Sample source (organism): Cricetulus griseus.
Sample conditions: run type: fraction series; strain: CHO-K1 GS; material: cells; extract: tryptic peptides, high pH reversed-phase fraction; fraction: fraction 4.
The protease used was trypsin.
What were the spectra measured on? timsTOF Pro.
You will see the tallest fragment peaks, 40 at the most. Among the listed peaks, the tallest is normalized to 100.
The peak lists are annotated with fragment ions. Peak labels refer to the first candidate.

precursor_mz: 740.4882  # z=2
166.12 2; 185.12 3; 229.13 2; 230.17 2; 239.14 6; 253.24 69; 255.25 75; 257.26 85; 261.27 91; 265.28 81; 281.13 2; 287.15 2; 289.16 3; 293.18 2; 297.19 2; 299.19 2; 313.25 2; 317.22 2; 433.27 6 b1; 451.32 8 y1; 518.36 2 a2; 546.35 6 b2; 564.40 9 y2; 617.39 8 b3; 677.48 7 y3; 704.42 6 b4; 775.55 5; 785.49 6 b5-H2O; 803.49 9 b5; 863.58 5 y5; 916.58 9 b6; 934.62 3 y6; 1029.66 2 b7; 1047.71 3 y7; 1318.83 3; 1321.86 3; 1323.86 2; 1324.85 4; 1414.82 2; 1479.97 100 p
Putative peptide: (tmtpro)-QLASVILK(tmtpro)
ID confidence: 90%
Lower-ranked matches: none found
Formula: C56[13C]14H124N12[15N]4O17; Calculated mass: 1478.9681 Da; Intensity explained: 29%; Protein: Importin-9 isoform X1 (Ipo9, A0A9J7G467); Species: Cricetulus griseus; Neutral mass: 1478.962 Da; Order taken from the database: none